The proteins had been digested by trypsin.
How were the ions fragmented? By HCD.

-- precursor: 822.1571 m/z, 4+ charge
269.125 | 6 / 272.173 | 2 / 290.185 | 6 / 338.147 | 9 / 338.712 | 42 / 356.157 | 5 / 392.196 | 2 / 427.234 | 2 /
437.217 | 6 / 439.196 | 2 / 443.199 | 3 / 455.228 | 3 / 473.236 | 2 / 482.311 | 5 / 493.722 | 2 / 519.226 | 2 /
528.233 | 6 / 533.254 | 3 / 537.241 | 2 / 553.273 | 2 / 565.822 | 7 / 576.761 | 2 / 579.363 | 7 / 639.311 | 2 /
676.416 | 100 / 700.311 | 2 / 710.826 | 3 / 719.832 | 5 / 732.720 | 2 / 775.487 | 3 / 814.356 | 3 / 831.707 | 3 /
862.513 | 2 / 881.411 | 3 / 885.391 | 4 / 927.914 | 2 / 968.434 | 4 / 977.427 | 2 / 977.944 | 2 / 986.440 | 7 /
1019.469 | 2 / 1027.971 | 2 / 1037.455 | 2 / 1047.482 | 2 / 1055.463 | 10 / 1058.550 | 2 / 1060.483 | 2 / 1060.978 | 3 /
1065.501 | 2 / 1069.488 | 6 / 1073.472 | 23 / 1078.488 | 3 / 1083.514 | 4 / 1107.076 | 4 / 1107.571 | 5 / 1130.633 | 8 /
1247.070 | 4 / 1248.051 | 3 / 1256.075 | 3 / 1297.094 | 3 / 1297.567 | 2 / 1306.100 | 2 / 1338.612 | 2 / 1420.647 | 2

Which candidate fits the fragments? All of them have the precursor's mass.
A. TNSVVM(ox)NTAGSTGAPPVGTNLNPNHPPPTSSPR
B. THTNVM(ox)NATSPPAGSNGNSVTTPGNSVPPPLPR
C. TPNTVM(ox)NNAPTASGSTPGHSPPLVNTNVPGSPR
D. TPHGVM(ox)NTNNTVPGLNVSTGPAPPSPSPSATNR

Answer: B
b and y ions matched to peaks: 2 for A, 26 for B, 1 for C and 1 for D.

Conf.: 0.99
Identified fragments:
- 269.13: int. PGN
- 272.17: y2
- 290.19: y5++
- 338.71: y6++
- 356.16: int. PGNS
- 443.20: b8++
- 455.23: int. PGNSV
- 482.31: y4
- 493.72: b9++
- 528.23: b10-H2O++
- 537.24: b10++
- 553.27: b5
- 565.82: y11++
- 576.76: b11-H2O++
- 579.36: y5
- 676.42: y6
- 700.31: b6
- 775.49: y7
- 814.36: b7
- 862.51: y8
- 885.39: b8
- 927.91: b19++
- 968.43: b9-H2O
- 986.44: b9
- 1027.97: b21++
- 1055.46: b10-H2O
- 1058.55: y22++
- 1069.49: b22-H2O++
- 1073.47: b10
- 1078.49: b22++
- 1107.08: y23++
- 1107.57: y23++ iso1
- 1130.63: y11
- 1247.07: b26-H2O++
- 1256.08: b26++
- 1297.09: b27-NH3++
- 1338.61: b13